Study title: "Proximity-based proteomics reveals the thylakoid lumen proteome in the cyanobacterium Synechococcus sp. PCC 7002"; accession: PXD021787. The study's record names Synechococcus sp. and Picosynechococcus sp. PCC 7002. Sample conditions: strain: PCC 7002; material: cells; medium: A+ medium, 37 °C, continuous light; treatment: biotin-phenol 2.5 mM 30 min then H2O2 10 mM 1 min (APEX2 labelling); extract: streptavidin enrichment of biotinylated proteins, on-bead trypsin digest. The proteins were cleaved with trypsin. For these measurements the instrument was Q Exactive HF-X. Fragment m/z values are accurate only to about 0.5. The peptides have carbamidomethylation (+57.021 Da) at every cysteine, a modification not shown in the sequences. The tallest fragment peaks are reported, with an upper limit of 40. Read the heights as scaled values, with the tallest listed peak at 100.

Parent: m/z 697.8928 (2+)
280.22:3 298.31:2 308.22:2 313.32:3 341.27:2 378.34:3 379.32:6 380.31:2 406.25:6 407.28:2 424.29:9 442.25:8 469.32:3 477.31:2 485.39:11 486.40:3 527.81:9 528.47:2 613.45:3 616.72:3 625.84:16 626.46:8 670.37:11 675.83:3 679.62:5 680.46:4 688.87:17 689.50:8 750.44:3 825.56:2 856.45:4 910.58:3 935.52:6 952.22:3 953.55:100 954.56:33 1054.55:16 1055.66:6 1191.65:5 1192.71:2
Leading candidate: SGPVTPWGKPALGK 99%
Modified residues: none
Molecular formula: C65H103N17O17
Calculated monoisotopic mass: 1393.7718 Da
Intensity explained: 79%
From protein: Large ribosomal subunit protein uL2 (rplB, B1XJT6)
Location: 244-257
Assignments: a4 = 313.32, b4 = 341.27, b5-H2O = 424.29, b5 = 442.25, y9++ = 477.31, y5 = 485.39, y5 iso1 = 486.40, y10++ = 527.81, y6 = 613.45, y12++ = 625.84, y7 = 670.37, precursor-H2O++ = 688.87, y8 = 856.45, b9 = 910.58, y9-H2O = 935.52, y9 = 953.55, y9 iso1 = 954.56, y10 = 1054.55, y10 iso1 = 1055.66, b12 = 1191.65, b12 iso1 = 1192.71